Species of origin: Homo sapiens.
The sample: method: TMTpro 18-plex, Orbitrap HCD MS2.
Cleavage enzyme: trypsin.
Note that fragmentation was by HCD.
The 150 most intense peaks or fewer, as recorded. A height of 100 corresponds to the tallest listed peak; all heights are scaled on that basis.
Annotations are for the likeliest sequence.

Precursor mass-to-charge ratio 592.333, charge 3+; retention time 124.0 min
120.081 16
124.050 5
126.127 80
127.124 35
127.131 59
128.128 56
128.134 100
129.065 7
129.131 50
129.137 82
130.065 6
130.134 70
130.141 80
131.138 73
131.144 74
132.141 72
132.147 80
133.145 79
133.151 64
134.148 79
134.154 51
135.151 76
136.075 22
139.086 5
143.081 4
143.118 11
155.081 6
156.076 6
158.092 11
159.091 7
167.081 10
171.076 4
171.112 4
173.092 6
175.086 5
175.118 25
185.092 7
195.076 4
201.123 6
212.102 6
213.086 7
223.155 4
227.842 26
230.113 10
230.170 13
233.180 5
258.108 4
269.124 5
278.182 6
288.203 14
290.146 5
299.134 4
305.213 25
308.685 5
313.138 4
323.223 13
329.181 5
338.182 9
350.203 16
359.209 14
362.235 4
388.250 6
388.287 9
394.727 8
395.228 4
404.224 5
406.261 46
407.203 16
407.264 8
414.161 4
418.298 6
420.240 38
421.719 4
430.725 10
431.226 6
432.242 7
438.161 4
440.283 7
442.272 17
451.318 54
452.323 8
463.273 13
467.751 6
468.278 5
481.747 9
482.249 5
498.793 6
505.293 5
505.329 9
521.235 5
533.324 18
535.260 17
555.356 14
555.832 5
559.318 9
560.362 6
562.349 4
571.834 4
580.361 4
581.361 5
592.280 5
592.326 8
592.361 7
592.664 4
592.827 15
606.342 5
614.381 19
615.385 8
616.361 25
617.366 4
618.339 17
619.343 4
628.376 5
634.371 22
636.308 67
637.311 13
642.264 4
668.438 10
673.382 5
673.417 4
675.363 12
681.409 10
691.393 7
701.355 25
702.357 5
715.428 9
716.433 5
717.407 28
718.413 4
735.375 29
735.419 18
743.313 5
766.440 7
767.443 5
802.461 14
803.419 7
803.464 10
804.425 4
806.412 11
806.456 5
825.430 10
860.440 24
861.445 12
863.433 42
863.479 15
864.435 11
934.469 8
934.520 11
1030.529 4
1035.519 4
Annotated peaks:
451.318: y1+
614.381: y2+
715.428: y3+
802.461: y4+
406.261: b1+
618.339: b3+
675.363: b4+
803.419: b5+
860.440: b6+
592.326: precursor+++
136.075: imm. Y
305.213: whole tag
126.127: tag reporter
127.124: tag reporter
127.131: tag reporter
128.128: tag reporter
128.134: tag reporter
129.131: tag reporter
129.137: tag reporter
130.134: tag reporter
130.141: tag reporter
131.138: tag reporter
131.144: tag reporter
132.141: tag reporter
132.147: tag reporter
133.145: tag reporter
133.151: tag reporter
134.148: tag reporter
134.154: tag reporter
135.151: tag reporter
407.264: b1+ isotope
452.323: y1+ isotope
592.664: precursor+++ isotope
615.385: y2+ isotope
619.343: b3+ isotope
716.433: y3+ isotope
803.464: y4+ isotope
804.425: b5+ isotope
861.445: b6+ isotope
Peptide call: [TMTpro]-TPDGQGLSTYK[TMTpro] (99%)
PTMs: a TMTpro tag on the N-terminus and a TMTpro tag on K11 | Elemental formula: C66[13C]14H129N15[15N]4O25 | Calculated monoisotopic mass: 1773.9758 Da | Explained intensity: 59% | Cleavages seen: 9 of 10 | Measured neutral mass: 1773.977 Da | Order taken from the database: P2-D3